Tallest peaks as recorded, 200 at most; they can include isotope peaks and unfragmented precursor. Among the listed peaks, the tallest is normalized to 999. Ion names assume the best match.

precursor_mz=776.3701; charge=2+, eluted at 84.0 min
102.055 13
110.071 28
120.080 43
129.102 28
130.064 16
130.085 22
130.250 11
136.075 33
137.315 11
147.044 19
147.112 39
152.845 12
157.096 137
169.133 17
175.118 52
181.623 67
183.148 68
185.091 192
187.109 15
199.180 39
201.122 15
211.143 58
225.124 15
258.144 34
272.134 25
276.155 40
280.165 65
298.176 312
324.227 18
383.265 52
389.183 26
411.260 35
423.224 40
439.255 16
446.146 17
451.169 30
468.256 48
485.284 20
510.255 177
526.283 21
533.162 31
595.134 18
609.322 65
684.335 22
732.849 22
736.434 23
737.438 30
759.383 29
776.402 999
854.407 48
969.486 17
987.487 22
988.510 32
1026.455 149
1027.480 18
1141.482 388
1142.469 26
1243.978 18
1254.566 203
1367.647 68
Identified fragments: {"147.112": "y1 +K", "276.155": "y2 +E", "423.224": "y3 +F", "510.255": "y4 +S", "609.322": "y5 +V", "854.407": "y7 +NM", "1026.455": "y9 +GD", "1141.482": "y10 +D", "1254.566": "y11 +I", "1367.647": "y12 +L", "684.335": "y12^2", "732.849": "y13^2 +P", "185.091": "b2 +SP", "298.176": "b3 +L", "411.260": "b4 +I", "526.283": "b5 +D", "129.102": "y1-H2O", "130.085": "y1-NH3", "258.144": "y2-H2O", "280.165": "b3-H2O", "157.096": "a2", "383.265": "a4", "183.148": "PL-CO internal", "187.109": "VS internal", "211.143": "PL internal", "324.227": "PLI internal", "439.255": "PLID internal", "102.055": "Imm-E", "120.080": "Imm-F"}
Hits: {"SPLIDGDNMVSFEK": "secure"}
Modifications: none; Chemical formula: C67H106N16O24S; Calculated monoisotopic mass: 1550.7287 Da; Share of listed intensity explained: 57%; Bonds covered: 11 of 13; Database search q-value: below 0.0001; Neutral mass: 1550.726 Da

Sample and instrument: Origin (species): Arabidopsis thaliana. Recorded for this sample: genotype: DCS2 overexpression (YFP tag); treatment: immunoprecipitation bait DCS2 (YFP tag). Digestion of the proteins employed trypsin. The fragmentation method was HCD, and the measurements were made on Orbitrap Fusion.